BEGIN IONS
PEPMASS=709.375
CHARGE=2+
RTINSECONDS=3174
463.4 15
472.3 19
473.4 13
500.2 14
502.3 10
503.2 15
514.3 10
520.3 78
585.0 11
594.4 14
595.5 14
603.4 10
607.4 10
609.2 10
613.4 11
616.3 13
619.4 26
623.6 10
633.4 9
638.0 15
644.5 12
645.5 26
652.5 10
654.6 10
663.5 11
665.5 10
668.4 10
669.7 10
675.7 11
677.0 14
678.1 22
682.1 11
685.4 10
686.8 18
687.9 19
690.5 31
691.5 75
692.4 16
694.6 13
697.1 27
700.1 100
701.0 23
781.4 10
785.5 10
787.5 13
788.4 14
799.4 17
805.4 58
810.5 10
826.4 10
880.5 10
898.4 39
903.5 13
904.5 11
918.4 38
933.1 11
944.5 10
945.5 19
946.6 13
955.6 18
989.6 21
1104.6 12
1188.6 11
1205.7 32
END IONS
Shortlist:
  VITDALDAVGNTTK (0.90)
Modifications: none; Bond coverage: 9 of 13; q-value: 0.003; Observed mass: 1416.735 Da; Residues whose order the peaks leave open: V1-I2, N11-K14
Annotated peaks: {"463.4": "y4", "472.3": "a5", "500.2": "b5", "502.3": "y5-H2O", "503.2": "y5-NH3", "520.3": "y5", "603.4": "y12^2", "613.4": "b6", "619.4": "y6", "690.5": "y7", "700.1": "precursor-H2O^2", "781.4": "b8-H2O", "788.4": "y8-NH3", "799.4": "b8", "805.4": "y8", "880.5": "b9-H2O", "898.4": "b9", "918.4": "y9", "955.6": "b10", "989.6": "y10", "1104.6": "y11", "1188.6": "y12-NH3", "1205.7": "y12"}

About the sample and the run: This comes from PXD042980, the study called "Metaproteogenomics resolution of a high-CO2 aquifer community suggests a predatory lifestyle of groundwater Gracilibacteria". The sample: organism: groundwater microbial community; material: filtered groundwater biomass; setting: high-CO2 cold-water geyser groundwater; extract: SDS protein extract, in-gel tryptic digest. Peptides were produced with trypsin as the protease. Measured on LTQ Orbitrap Elite (CID). Fragment m/z values are accurate only to about 0.5.